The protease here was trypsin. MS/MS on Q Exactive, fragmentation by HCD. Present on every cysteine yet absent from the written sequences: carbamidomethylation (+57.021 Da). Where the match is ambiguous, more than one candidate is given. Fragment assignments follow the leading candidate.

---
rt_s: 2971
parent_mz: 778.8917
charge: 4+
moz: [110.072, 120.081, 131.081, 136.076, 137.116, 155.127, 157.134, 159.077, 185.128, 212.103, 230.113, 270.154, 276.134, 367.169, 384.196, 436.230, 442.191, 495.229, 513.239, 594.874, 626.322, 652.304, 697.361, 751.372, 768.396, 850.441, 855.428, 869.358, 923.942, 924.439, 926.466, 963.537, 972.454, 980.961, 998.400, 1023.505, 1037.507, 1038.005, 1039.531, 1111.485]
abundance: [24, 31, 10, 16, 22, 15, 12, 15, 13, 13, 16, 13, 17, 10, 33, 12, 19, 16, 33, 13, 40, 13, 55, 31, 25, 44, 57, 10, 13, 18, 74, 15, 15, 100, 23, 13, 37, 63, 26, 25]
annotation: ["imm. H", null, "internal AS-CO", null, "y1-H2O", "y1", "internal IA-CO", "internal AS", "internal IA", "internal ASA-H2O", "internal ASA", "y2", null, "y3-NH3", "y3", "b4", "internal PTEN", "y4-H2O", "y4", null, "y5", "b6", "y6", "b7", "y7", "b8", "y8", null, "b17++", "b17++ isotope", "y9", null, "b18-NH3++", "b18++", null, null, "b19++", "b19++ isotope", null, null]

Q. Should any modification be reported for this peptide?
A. Yes, modified as follows: a heavy SILAC label on K29.

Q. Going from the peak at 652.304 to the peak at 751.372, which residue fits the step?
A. A residue mass of 99.068, that of valine (V), matches the observed gap of 99.068.

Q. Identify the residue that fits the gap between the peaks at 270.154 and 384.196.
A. The separation is 114.042, consistent with asparagine (N) at residue mass 114.043.

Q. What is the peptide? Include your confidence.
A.
1) LQGHTDVVISTACHPTENIIASAALENDK[Label:13C(6)15N(2)] (confidence 99%)